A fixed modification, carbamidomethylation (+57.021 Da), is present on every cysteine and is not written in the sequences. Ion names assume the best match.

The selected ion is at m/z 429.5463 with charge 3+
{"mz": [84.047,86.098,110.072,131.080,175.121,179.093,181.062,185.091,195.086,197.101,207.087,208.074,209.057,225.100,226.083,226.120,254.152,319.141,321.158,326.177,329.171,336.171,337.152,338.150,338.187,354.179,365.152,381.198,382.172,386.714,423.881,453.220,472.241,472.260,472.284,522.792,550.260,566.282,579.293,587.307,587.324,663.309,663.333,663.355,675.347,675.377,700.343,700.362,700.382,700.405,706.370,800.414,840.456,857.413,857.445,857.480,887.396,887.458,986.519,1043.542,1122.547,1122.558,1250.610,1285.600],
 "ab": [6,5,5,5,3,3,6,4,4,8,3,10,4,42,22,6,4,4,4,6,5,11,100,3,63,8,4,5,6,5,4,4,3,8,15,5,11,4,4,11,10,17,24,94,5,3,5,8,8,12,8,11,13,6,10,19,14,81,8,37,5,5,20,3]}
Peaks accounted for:
* 175.121 = y1
* 338.187 = y2
* 453.220 = y3
* 663.355 = y5
* 800.414 = y6
* 887.458 = y7
* 986.519 = y8
* 1043.542 = y9
* 579.293 = y10++
* 321.158 = y2-NH3
* 226.083 = b2-H2O
* 382.172 = b4-H2O
* 207.087 = internal SH-H2O
* 225.100 = internal SH
* 326.177 = internal PID
* 381.198 = internal GVSH
* 84.047 = immonium E-H2O
* 86.098 = immonium L/I
* 110.072 = immonium H
Candidate sequences:
  ENGVSHPIDYR | confident, 99%
Molecular formula: C55H83N17O19
Calculated mass: 1285.6051 Da
Cleavages seen: 9 of 10
Order not fixed by the main ion series: P7-I8

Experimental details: Species: Xenopus laevis. The peptides result from digestion with trypsin.